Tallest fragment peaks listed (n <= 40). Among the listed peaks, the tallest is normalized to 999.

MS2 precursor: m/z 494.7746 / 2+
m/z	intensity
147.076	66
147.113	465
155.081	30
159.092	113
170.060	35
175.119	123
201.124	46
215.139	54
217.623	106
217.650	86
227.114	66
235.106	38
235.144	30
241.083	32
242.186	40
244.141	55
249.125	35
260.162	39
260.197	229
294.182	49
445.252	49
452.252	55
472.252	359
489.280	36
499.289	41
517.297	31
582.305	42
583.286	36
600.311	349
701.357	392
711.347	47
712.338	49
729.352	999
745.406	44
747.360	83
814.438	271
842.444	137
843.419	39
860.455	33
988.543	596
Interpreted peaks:
729.352	b6
988.543	p
147.113	y1
701.357	a6
472.252	b4
600.311	b5
814.438	a7
260.197	y2
842.444	b7
227.114	b2-NH3
244.141	b2
711.347	b6-H2O
745.406	y6
582.305	b5-H2O
499.289	y4-H2O
242.186	y2-H2O
583.286	b5-NH3
517.297	y4
Candidate: SRLDQELK 99%
Formula: C41H73N13O15
Calculated mass: 987.5349 Da
Bonds covered: 5 of 7
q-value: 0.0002
Protein match: Small ribosomal subunit protein uS4 (RPS9, P46781)
Measured neutral mass: 987.535 Da
Order not shown by the fragments: S1-R2, L3-D4

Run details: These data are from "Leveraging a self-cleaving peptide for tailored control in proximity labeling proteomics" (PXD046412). Sample organism: Homo sapiens. Recorded for this sample: material: cells; extract: streptavidin pull-down of biotinylated proteins. Digest: trypsin. Recorded on Q Exactive HF. The peak lists were processed by MaxQuant, which moves fragments of known charge to their 1+ m/z.